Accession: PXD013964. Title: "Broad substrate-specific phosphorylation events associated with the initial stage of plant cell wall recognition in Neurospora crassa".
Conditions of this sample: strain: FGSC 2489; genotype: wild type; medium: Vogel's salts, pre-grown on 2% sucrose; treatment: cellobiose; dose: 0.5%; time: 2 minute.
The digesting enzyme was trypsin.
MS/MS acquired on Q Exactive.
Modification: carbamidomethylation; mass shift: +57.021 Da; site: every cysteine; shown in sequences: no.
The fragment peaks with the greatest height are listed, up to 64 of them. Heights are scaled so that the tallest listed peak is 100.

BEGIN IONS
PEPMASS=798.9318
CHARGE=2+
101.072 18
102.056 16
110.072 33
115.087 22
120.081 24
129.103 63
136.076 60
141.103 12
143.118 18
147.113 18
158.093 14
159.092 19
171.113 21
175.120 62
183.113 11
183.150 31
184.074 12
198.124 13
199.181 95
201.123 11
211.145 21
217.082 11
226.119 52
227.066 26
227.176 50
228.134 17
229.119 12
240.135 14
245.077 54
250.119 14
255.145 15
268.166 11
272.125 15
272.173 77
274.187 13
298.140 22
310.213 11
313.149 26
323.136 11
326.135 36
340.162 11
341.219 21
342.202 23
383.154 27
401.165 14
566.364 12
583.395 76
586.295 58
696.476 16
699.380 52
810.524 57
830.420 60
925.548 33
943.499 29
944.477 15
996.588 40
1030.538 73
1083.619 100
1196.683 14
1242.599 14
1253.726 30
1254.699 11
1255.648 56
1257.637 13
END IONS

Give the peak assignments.
y10 1083.62, y5 583.40, y1 175.12, y7 810.52, b2 245.08, y9 996.59, b3-H2O 326.14, y8 925.55, y12 1253.73, b4-H2O 383.15, b2-H2O 227.07, y6 696.48, a1 102.06, internal DVG 272.13, b4 401.17, y11 1196.68, y1-NH3 158.09, y2 274.19, y5-NH3 566.36, internal PIV 310.21, a2 217.08

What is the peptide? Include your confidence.
EDVGLSADNLPIVVR, very strong, 99%